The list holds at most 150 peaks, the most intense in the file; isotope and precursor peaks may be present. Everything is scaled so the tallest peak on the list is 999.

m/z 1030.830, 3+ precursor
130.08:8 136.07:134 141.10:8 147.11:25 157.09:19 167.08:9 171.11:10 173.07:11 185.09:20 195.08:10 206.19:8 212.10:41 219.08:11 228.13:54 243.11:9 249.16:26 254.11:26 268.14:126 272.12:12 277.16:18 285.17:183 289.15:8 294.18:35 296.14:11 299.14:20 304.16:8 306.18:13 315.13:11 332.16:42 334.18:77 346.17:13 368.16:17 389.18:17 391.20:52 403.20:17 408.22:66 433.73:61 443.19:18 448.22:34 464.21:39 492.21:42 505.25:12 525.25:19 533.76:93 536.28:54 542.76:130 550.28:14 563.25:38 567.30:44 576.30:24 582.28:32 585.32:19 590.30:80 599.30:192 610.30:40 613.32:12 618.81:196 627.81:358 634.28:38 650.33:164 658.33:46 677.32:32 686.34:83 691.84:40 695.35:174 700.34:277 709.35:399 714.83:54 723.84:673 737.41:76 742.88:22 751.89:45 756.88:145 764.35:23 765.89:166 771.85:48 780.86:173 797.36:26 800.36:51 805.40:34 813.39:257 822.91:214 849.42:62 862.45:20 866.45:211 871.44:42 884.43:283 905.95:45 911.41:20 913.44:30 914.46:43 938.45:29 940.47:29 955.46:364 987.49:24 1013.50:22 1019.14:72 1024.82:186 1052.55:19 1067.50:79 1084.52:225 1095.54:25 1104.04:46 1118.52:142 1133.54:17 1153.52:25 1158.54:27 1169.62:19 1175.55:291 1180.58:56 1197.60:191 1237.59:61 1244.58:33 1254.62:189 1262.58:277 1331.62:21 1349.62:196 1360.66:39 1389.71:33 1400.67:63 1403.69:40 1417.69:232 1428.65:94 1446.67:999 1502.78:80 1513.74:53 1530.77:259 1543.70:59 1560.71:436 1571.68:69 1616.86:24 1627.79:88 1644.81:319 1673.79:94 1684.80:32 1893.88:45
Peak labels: 136.07: Imm-Y, 147.11: y1, 243.11: internal-GQG, 268.14: b2-NH3, 277.16: y2-NH3, 285.17: b2, 294.18: y2, 389.18: internal-W[Dioxidation]IG, 433.73: b8^2+, 533.76: b9-H2O^2+, 542.76: b9^2+, 550.28: b5-NH3, 567.30: b5, 590.30: b10-H2O^2+, 599.30: b10^2+, 618.81: b11-H2O^2+, 627.81: b11^2+, 737.41: b7, 849.42: b8-NH3, 866.45: b8, 1024.82: parent-H2O^3+, 1067.50: b9-NH3, 1084.52: b9, 1180.58: b10-NH3, 1197.60: b10, 1237.59: b11-NH3, 1254.62: b11, 1262.58: y22^2+, 1893.88: y17
Suggested sequence: QRPGQGLEW[Dioxidation]IGRIAPGSGSTYYNEM[Oxidation]FK
Reliability: less likely, 25%
Could also be: QRPGQGLEW[Dioxidation]IGRIAP[Oxidation]GSGSTYYNEMFK (less likely, 10%); anything else (more likely than not, 65%)
Measured neutral mass: 3089.468 Da

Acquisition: Protein cleavage by trypsin. Acquisition instrument: LTQ Orbitrap Elite.